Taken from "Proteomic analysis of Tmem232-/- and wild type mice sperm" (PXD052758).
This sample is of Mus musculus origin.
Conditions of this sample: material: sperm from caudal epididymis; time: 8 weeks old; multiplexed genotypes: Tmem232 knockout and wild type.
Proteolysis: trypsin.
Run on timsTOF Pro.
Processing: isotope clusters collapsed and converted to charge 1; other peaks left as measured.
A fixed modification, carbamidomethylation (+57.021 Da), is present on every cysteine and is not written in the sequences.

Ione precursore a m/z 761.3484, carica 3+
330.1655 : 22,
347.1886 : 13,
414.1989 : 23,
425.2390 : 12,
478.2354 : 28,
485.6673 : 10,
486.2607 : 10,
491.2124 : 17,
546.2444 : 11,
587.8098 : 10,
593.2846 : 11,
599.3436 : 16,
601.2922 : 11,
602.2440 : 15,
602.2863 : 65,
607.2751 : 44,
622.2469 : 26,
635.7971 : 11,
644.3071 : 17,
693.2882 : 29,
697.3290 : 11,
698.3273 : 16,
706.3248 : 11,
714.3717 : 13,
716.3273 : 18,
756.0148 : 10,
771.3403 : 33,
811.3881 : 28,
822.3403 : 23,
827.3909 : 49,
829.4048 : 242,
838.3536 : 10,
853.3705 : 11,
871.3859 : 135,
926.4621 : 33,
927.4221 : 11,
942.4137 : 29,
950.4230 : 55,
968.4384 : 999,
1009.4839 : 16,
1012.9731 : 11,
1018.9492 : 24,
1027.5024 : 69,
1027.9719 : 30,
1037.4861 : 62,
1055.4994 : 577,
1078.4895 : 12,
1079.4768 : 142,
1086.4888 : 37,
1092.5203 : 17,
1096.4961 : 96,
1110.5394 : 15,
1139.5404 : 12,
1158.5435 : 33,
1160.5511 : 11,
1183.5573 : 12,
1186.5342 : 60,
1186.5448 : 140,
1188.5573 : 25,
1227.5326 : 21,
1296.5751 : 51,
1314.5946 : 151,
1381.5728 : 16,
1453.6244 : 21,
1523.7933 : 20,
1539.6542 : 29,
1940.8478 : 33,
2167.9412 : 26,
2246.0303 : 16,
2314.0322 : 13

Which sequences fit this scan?
LDTLRDDPEMQPTYEMAEK
Confidence: 99%
Lower-ranked matches: none in contention

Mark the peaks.
968.44 y8; 1055.50 b9; 829.40 b7; 1314.59 b11; 1079.48 y9-NH3; 1186.54 b10; 871.39 y7; 1096.50 y9; 1027.50 a9; 1037.49 b9-H2O; 950.42 y8-H2O; 1296.58 b11-H2O; 607.28 y5; 1158.54 a10; 926.46 b8; 693.29 internal PTYEMA; 478.24 y4; 811.39 b7-H2O; 1018.95 y17-NH3++; 330.17 b3; 1453.62 y12; 1227.53 y10; 491.21 internal PTYE; 599.34 b5; 347.19 y3; 714.37 b6; 425.24 b4-H2O; 1078.49 y9-H2O; 706.32 b12++; 853.37 y7-H2O; 697.33 b12-H2O++